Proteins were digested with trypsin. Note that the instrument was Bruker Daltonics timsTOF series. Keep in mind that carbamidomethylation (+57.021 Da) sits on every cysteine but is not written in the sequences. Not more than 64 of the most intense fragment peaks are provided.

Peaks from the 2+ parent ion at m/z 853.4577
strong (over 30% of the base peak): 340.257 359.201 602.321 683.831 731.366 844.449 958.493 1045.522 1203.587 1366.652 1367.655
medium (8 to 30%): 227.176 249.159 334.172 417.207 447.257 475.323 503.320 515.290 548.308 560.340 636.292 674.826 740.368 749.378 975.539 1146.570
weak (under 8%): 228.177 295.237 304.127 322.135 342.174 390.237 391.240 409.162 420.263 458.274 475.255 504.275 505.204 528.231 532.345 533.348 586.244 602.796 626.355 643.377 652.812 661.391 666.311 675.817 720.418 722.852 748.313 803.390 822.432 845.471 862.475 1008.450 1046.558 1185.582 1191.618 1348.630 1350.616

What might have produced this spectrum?
LLIYSASNLQ(+0.98)SGVPSR - near certain

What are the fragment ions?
{"y3": 359.20, "y6": 602.32, "y12": 1203.59, "y10": 1045.52, "y7": 731.37, "y13^2+": 683.83, "b3": 340.26, "y9": 958.49, "y13 isotope": 1367.66, "y13": 1366.65, "y8": 844.45, "y14^2+": 740.37, "y5": 515.29, "b2": 227.18, "y13-H2O^2+": 674.83, "b9": 975.54, "b4": 503.32, "a4": 475.32, "internal YSA": 322.14, "b6": 661.39, "y4": 458.27, "b2 isotope": 228.18, "y3-NH3": 342.17, "b8": 862.48, "y12-H2O": 1185.58, "b11": 1191.62, "b6-H2O": 643.38, "internal LIY": 390.24, "internal YSA-H2O": 304.13, "y13-H2O": 1348.63}

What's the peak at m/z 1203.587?
That peak, m/z 1203.587, is y12: the last 12 residues (SASNLQSGVPSR), charge 1+.